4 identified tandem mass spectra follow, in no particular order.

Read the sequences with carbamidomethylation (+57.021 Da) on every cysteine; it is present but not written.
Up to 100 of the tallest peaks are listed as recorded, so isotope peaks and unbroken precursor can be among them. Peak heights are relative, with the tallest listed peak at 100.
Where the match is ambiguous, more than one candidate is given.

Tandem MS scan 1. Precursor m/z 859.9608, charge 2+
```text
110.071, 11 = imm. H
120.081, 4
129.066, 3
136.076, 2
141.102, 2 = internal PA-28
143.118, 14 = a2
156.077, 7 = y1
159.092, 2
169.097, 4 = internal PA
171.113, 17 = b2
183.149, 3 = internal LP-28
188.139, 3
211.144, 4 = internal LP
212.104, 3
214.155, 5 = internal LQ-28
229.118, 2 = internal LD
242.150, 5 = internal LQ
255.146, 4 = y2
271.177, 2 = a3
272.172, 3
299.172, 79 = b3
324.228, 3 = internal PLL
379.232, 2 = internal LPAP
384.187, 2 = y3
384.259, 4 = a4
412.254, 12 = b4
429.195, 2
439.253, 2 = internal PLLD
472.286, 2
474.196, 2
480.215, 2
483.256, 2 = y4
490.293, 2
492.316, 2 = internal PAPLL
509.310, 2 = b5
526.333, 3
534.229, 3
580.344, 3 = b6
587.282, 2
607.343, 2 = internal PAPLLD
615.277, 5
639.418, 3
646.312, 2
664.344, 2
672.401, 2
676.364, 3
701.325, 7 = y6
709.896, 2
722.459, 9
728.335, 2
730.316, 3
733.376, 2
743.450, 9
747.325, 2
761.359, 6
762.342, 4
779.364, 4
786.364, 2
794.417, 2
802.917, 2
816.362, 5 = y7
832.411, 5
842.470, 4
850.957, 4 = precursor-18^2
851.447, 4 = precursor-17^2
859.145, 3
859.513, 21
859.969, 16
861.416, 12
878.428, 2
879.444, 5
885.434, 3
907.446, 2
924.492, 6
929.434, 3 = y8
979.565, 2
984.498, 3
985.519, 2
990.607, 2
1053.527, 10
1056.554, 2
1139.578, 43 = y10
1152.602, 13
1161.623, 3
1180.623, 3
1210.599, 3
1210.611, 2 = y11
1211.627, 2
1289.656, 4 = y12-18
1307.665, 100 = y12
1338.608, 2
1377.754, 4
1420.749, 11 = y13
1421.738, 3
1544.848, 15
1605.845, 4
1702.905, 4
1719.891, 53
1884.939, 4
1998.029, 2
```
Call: GLQLPAPLLDSMVEVH
Certainty: very strong
Chemical formula: C77H127N19O23S | Monoisotopic mass: 1717.9073 Da | Bond coverage: 12 of 15 | Specificity: one end was not made by the enzyme

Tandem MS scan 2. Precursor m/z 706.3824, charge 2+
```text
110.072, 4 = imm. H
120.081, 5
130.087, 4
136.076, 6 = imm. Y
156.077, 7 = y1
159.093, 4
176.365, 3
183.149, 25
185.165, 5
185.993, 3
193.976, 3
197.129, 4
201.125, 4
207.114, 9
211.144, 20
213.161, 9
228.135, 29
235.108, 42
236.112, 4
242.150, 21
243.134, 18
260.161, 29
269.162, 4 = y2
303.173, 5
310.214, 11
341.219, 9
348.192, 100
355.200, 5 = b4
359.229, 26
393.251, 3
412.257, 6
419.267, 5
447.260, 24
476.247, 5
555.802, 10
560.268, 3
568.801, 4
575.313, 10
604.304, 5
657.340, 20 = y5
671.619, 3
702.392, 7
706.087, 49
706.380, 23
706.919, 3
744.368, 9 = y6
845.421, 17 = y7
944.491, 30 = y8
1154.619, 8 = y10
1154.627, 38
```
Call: SGIPIVTSPYQIH
Certainty: very strong
Chemical formula: C65H102N16O19 | Monoisotopic mass: 1410.7507 Da | Bond coverage: 8 of 12 | Specificity: one end was not made by the enzyme

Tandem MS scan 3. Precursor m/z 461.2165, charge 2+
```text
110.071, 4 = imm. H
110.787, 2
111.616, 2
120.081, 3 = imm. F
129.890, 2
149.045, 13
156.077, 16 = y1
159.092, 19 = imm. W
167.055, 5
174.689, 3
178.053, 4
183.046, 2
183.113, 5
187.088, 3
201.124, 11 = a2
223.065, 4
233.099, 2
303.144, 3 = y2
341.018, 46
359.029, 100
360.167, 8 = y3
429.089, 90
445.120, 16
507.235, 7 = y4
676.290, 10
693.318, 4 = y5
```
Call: EVWFGFH
Certainty: strong
Chemical formula: C47H56N10O10 | Monoisotopic mass: 920.4181 Da | Bond coverage: 5 of 6 | Specificity: one end was not made by the enzyme

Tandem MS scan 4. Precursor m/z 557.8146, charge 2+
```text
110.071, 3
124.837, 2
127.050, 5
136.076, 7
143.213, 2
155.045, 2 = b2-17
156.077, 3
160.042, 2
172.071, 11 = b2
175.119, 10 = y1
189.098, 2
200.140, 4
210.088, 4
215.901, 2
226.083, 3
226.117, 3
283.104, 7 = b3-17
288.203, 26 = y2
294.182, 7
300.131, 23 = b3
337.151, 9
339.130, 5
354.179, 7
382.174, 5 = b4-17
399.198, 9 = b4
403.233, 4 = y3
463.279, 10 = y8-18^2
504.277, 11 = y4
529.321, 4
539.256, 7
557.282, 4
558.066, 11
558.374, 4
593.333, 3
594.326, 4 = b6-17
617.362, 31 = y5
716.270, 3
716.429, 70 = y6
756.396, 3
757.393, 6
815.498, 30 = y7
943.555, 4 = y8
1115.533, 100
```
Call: GNQVVLTDLR
Certainty: very strong
Chemical formula: C47H83N15O16 | Monoisotopic mass: 1113.6142 Da | Bond coverage: 8 of 9 | Specificity: one end was not made by the enzyme

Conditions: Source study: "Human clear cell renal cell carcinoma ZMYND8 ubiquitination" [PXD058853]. Species: Homo sapiens. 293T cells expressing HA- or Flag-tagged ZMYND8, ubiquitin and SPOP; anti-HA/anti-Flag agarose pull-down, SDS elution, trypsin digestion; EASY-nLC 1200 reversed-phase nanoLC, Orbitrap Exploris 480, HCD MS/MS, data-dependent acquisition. The protease used was trypsin. Processing: isotope clusters collapsed and converted to charge 1; other peaks left as measured.